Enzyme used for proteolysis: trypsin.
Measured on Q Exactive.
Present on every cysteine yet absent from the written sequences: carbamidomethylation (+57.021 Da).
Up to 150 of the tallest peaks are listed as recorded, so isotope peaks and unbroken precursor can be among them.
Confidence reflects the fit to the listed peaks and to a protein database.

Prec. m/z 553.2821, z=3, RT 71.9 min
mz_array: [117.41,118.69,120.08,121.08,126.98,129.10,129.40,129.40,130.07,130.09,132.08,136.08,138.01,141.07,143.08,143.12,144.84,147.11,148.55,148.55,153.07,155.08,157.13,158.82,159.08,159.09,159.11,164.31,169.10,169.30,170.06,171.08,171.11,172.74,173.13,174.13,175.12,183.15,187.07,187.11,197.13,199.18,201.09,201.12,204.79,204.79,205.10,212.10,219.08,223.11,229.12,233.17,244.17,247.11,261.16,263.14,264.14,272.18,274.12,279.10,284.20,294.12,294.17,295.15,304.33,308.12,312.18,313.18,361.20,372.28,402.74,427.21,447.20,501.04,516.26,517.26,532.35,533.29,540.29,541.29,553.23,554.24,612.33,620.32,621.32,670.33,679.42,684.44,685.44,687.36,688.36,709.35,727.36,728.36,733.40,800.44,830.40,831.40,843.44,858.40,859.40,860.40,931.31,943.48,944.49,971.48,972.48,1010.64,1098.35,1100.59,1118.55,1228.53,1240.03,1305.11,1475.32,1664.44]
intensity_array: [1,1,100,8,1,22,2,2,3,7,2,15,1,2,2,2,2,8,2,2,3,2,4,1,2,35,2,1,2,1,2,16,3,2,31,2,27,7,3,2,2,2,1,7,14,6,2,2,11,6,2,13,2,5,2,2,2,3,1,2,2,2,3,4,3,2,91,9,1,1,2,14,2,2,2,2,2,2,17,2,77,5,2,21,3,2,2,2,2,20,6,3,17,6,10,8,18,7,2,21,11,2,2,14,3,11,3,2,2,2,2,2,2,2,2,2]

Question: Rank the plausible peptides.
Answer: DMLRPGGMLFIDHR
How sure: 0.99

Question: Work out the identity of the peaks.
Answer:
120.08	immonium F
121.08	immonium F iso1
155.08	internal-PG
175.12	y1+
201.12	internal-ID-CO
212.10	internal-PGG
219.08	a2+
229.12	internal-ID
233.17	internal-LF-CO
261.16	internal-LF
294.17	y2-H2O+
295.15	y2-NH3+
312.18	y2+
313.18	y2+ iso1
427.21	y3+
516.26	b4+
517.26	b4+ iso1
540.29	y4+
541.29	y4+ iso1
670.33	b6+
687.36	y5+
688.36	y5+ iso1
709.35	b7-H2O+
727.36	b7+
728.36	b7+ iso1
800.44	y6+
830.40	a8+
831.40	a8+ iso1
858.40	b8+
859.40	b8+ iso1
860.40	b8+ iso2
943.48	a9+
944.49	a9+ iso1
971.48	b9+
972.48	b9+ iso1
1118.55	b10+

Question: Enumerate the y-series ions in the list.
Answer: y1, y2, y3, y4, y5 and y6.